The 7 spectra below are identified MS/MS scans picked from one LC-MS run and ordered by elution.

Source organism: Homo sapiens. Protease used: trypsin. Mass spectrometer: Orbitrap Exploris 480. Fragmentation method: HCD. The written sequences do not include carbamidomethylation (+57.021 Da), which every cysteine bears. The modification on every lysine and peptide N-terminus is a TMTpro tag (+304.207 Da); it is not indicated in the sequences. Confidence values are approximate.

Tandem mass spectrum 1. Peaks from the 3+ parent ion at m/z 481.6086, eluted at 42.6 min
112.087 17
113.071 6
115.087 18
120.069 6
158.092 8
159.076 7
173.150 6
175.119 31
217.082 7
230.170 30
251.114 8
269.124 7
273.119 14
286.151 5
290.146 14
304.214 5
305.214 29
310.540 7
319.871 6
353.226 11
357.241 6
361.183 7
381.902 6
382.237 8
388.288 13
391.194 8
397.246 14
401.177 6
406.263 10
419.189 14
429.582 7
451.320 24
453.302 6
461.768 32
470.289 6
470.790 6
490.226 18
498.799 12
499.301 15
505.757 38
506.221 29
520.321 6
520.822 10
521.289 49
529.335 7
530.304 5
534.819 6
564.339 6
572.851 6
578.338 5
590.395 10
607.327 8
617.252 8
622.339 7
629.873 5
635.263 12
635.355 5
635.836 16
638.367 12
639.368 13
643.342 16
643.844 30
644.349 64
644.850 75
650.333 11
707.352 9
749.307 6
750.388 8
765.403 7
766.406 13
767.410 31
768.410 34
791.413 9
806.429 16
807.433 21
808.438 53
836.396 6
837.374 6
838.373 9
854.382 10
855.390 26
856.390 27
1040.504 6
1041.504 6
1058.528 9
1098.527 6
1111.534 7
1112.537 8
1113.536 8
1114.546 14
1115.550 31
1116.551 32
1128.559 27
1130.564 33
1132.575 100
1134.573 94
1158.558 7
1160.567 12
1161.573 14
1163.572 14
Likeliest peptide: TDEGERK
Est. probability: 0.90
Marked peaks: 451.320 = y1, 304.214 = y2++, 397.246 = y4++, 461.768 = y5++, 406.263 = b1, 521.289 = b2, 650.333 = b3, 707.352 = b4, 836.396 = b5, 590.395 = y2-NH3, 622.339 = a3, 112.087 = immonium R-NH3, 305.214 = cleaved tag
Another precursor seems to contribute: LRRPEGASNESERD/4 at m/z 480.75, with 290.146 = y2, 419.189 = y3, 506.221 = y4, 635.263 = y5, 749.307 = y6

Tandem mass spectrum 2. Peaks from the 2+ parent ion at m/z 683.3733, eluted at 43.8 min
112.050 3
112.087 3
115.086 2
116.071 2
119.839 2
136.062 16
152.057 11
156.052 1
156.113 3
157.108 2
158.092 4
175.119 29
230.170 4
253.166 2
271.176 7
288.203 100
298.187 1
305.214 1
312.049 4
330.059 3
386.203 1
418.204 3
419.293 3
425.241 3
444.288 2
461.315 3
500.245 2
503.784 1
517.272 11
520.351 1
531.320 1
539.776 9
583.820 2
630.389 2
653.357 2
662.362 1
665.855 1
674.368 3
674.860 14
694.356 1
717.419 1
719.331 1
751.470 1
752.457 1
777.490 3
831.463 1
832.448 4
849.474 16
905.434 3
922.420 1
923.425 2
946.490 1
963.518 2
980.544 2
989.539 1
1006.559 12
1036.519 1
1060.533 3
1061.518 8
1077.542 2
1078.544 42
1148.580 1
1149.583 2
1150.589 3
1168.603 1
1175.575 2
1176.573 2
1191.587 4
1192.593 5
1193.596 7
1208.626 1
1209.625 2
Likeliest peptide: RSVSDNDIR
Est. probability: 0.99
Marked peaks: 175.119 = y1, 288.203 = y2, 517.272 = y4, 719.331 = y6, 905.434 = y8, 461.315 = b1, 849.474 = b5, 425.241 = b5++, 963.518 = b6, 1078.544 = b7, 539.776 = b7++, 157.108 = y1-H2O, 158.092 = y1-NH3, 271.176 = y2-NH3, 386.203 = y3-NH3, 500.245 = y4-NH3, 531.320 = b2-NH3, 630.389 = b3-NH3, 717.419 = b4-NH3, 831.463 = b5-H2O, 832.448 = b5-NH3, 946.490 = b6-NH3, 1060.533 = b7-H2O, 1061.518 = b7-NH3, 520.351 = a2, 674.368 = parent-H2O++, 674.860 = parent-NH3++, 112.087 = immonium R-NH3, 305.214 = cleaved tag

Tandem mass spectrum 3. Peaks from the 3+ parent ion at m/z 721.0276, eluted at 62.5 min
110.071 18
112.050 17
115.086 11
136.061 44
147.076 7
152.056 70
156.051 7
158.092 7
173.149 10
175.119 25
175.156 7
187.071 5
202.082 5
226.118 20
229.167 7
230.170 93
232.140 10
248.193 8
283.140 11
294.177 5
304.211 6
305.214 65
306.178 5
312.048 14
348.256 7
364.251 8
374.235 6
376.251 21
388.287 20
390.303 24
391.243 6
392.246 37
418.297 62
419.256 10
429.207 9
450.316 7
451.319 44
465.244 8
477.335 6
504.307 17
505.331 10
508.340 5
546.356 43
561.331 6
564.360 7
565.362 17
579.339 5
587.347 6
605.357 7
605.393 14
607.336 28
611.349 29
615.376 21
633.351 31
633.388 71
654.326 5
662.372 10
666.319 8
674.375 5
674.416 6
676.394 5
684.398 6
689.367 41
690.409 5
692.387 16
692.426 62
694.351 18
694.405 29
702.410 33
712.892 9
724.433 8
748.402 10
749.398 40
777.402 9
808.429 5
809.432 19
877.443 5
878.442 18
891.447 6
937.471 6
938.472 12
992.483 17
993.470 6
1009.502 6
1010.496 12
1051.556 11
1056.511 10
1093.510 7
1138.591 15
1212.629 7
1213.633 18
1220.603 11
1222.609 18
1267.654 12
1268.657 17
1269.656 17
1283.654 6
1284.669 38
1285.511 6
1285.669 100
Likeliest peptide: AQGTDNSDQSEICK
Est. probability: 0.90
Marked peaks: 451.319 = y1, 611.349 = y2, 306.178 = y2++, 724.433 = y3, 376.251 = b1, 504.307 = b2, 561.331 = b3, 662.372 = b4, 777.402 = b5, 891.447 = b6, 1093.510 = b8, 348.256 = a1, 305.214 = cleaved tag

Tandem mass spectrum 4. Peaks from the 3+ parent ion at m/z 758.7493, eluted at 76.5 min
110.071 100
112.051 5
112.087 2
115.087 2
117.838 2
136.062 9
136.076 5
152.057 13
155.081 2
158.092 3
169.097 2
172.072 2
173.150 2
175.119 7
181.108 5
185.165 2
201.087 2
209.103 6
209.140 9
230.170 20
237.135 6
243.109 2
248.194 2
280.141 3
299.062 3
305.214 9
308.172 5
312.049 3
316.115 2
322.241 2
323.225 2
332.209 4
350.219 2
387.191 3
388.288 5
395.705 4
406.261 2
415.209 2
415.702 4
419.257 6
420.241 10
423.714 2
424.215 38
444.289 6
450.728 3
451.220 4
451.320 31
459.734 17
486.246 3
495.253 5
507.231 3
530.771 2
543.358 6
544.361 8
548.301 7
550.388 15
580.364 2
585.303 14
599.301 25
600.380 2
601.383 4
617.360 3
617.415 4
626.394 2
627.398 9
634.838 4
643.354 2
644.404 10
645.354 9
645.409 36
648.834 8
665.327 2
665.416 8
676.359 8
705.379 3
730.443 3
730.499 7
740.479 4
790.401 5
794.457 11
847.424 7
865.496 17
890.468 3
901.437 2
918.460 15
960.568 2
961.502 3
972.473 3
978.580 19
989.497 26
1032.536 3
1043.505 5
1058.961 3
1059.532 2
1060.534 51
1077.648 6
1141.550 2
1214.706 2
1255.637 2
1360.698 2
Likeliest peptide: NEQNGAAAHVIAEDVK
Est. probability: 0.99
Marked peaks: 451.320 = y1, 550.388 = y2, 665.416 = y3, 794.457 = y4, 865.496 = y5, 978.580 = y6, 1077.648 = y7, 1214.706 = y8, 419.257 = b1, 548.301 = b2, 676.359 = b3, 790.401 = b4, 847.424 = b5, 918.460 = b6, 989.497 = b7, 1060.534 = b8, 599.301 = b9++, 648.834 = b10++, 705.379 = b11++, 960.568 = y6-H2O, 901.437 = b6-NH3, 972.473 = b7-NH3, 1043.505 = b8-NH3, 890.468 = a6, 961.502 = a7, 1032.536 = a8, 172.072 = internal-NG, 181.108 = internal-AH-CO, 201.087 = internal-AE, 209.103 = internal-AH, 209.140 = internal-HV-CO, 237.135 = internal-HV, 243.109 = internal-QN, 280.141 = internal-AAH, 308.172 = internal-AHV, 316.115 = internal-AED, 350.219 = internal-HVI, 110.071 = immonium H, 305.214 = cleaved tag

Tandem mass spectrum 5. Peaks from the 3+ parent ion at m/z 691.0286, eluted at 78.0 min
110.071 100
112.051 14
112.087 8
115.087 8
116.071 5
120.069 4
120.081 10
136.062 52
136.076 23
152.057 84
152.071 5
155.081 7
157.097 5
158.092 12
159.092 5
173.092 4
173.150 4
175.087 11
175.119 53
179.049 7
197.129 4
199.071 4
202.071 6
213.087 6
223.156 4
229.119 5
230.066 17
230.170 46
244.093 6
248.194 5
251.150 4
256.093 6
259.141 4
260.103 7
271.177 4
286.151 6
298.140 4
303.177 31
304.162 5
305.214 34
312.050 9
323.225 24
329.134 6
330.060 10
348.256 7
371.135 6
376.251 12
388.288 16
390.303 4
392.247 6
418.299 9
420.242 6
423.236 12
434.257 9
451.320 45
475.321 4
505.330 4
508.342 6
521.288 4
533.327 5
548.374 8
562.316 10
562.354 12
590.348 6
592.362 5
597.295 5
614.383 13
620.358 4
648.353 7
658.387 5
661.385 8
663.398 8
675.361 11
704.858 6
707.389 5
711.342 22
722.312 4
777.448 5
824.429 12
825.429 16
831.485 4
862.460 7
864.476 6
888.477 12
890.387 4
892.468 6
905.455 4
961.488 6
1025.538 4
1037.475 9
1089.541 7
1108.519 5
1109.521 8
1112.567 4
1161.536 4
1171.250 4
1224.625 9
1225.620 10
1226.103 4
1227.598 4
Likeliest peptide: LGADGSGPSHTEQELLR
Est. probability: 0.99
Marked peaks: 175.119 = y1, 658.387 = y5, 888.477 = y7, 1025.538 = y8, 1112.567 = y9, 418.299 = b1, 475.321 = b2, 661.385 = b4, 862.460 = b7, 158.092 = y1-NH3, 271.177 = y2-NH3, 390.303 = a1, 244.093 = internal-GAD, 110.071 = immonium H, 112.087 = immonium R-NH3, 305.214 = cleaved tag

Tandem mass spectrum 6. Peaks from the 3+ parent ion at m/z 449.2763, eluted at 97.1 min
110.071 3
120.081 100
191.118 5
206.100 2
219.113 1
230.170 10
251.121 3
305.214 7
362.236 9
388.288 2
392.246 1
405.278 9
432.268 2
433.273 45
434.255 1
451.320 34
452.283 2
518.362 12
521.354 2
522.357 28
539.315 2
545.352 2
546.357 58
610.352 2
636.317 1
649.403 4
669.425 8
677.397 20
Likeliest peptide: GALMFAK
Est. probability: 0.99
Marked peaks: 451.320 = y1, 522.357 = y2, 669.425 = y3, 362.236 = b1, 433.273 = b2, 546.357 = b3, 677.397 = b4, 405.278 = a2, 518.362 = a3, 649.403 = a4, 191.118 = internal-FA-CO, 219.113 = internal-FA, 120.081 = immonium F, 305.214 = cleaved tag

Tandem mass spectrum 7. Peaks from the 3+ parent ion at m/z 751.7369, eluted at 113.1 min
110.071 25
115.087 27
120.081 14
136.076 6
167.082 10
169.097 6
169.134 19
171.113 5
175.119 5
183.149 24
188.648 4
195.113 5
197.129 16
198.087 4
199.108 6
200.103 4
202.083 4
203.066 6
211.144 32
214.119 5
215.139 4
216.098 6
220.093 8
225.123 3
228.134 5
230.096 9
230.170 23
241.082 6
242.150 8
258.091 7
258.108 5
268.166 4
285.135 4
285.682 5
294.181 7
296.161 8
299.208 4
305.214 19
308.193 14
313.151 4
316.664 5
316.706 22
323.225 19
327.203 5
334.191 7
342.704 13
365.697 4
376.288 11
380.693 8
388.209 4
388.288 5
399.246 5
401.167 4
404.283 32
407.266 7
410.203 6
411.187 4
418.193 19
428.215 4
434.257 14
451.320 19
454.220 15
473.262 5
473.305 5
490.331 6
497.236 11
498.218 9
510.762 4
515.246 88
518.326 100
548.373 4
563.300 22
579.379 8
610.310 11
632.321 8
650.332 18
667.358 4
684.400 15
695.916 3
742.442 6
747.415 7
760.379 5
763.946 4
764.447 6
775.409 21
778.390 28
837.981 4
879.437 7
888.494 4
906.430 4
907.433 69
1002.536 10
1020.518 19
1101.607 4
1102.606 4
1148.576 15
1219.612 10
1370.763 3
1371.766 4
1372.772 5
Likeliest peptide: EESQELQAPVPLLPPTNS
Est. probability: 0.99
Marked peaks: 220.093 = y2, 418.193 = y4, 515.246 = y5, 434.257 = b1, 563.300 = b2, 650.332 = b3, 778.390 = b4, 907.433 = b5, 1020.518 = b6, 1148.576 = b7, 1219.612 = b8, 202.083 = y2-H2O, 203.066 = y2-NH3, 401.167 = y4-NH3, 497.236 = y5-H2O, 498.218 = y5-NH3, 632.321 = b3-H2O, 760.379 = b4-H2O, 879.437 = a5, 268.166 = internal-APV, 294.181 = internal-PVP, 296.161 = internal-PPT, 313.151 = internal-PTN, 407.266 = internal-PVPL, 410.203 = internal-PPTN, 305.214 = cleaved tag